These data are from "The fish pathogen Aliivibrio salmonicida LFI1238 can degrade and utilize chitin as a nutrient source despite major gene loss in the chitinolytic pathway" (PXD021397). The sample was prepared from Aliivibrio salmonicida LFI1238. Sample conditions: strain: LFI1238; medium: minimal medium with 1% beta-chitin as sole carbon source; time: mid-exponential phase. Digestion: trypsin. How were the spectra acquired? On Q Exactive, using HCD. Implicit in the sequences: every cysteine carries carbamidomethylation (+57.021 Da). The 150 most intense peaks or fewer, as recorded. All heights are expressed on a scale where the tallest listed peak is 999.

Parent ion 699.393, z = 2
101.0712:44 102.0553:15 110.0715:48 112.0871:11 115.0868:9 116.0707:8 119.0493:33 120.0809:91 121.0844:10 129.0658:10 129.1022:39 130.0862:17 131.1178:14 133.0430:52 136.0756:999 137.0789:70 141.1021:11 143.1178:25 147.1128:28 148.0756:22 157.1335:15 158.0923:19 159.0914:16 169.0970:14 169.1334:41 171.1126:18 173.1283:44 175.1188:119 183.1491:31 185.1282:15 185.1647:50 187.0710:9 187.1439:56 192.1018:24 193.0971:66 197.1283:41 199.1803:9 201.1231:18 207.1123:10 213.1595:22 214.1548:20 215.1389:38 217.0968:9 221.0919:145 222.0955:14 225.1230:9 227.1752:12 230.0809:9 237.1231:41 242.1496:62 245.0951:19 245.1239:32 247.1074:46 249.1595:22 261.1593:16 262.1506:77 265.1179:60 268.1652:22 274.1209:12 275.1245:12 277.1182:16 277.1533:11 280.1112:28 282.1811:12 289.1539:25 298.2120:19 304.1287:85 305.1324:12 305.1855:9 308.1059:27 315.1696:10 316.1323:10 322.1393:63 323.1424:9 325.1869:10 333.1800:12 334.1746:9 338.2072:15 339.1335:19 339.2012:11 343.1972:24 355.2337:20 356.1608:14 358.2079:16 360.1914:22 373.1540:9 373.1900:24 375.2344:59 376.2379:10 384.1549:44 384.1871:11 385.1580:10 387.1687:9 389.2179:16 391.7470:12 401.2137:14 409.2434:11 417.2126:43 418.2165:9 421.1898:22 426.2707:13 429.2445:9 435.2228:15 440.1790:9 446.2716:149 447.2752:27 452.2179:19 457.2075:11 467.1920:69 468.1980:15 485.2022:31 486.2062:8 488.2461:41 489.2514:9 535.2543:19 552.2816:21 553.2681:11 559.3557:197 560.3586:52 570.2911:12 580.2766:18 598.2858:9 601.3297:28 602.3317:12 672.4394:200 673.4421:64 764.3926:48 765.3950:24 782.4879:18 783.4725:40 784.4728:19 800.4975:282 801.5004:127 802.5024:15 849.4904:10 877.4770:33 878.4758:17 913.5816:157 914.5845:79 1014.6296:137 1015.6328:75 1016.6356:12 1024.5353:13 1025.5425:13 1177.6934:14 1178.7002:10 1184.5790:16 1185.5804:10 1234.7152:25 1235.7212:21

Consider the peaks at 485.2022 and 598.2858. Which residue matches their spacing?
It works out to 113.0836, which fits leucine or isoleucine (L/I) (residue mass 113.0841).

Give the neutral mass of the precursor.
Applying (m/z − 1.00728) × 2 yields 1396.771 Da.

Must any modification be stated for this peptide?
No modifications to list.

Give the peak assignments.
101.0712 = immonium Q; 112.0871 = immonium R-NH3; 136.0756 = immonium Y; 137.0789 = immonium Y iso1; 157.1335 = internal LA-CO; 158.0923 = y1-NH3; 173.1283 = internal LS-CO; 175.1188 = y1; 185.1282 = internal LA; 187.1439 = internal TL-CO; 193.0971 = a2; 197.1283 = internal TL-H2O; 199.1803 = internal IL-CO; 201.1231 = internal LS; 214.1548 = internal LQ-CO; 215.1389 = internal TL; 221.0919 = b2; 222.0955 = b2 iso1; 227.1752 = internal IL; 237.1231 = internal YT-CO; 242.1496 = internal LQ; 245.1239 = y2-NH3; 247.1074 = internal YT-H2O; 262.1506 = y2; 265.1179 = internal YT; 298.2120 = internal ILA; 304.1287 = internal GYT-H2O; 305.1324 = internal GYT-H2O iso1; 322.1393 = internal GYT; 323.1424 = internal GYT iso1; 325.1869 = internal TLQ-H2O; 343.1972 = internal TLQ; 355.2337 = internal LQI; 356.1608 = a3; 358.2079 = y3-NH3; 375.2344 = y3; 376.2379 = y3 iso1; 384.1549 = b3; 385.1580 = b3 iso1; 391.7470 = y7-H2O++; 426.2707 = internal QILA; 429.2445 = y4-NH3; 435.2228 = internal GYTL; 446.2716 = y4; 447.2752 = y4 iso1; 457.2075 = a4; 467.1920 = b4-H2O; 468.1980 = b4-H2O iso1; 485.2022 = b4; 486.2062 = b4 iso1; 559.3557 = y5; 560.3586 = y5 iso1; 570.2911 = a5; 580.2766 = b5-H2O; 598.2858 = b5; 672.4394 = y6; 673.4421 = y6 iso1; 782.4879 = y7-H2O; 783.4725 = y7-NH3; 784.4728 = y7-NH3 iso1; 800.4975 = y7; 801.5004 = y7 iso1; 802.5024 = y7 iso2; 913.5816 = y8; 914.5845 = y8 iso1; 1014.6296 = y9; 1015.6328 = y9 iso1; 1016.6356 = y9 iso2; 1177.6934 = y10; 1178.7002 = y10 iso1; 1234.7152 = y11; 1235.7212 = y11 iso1

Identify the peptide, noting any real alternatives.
{"YGYTLQILALSR": "99%"}
Likely co-fragmented peptide: VLCFLYLSPER (2+), giving 213.1595 = b2; 373.1900 = b3; 401.2137 = y3; 488.2461 = y4; 601.3297 = y5; 764.3926 = y6; 877.4770 = y7; 1184.5790 = y9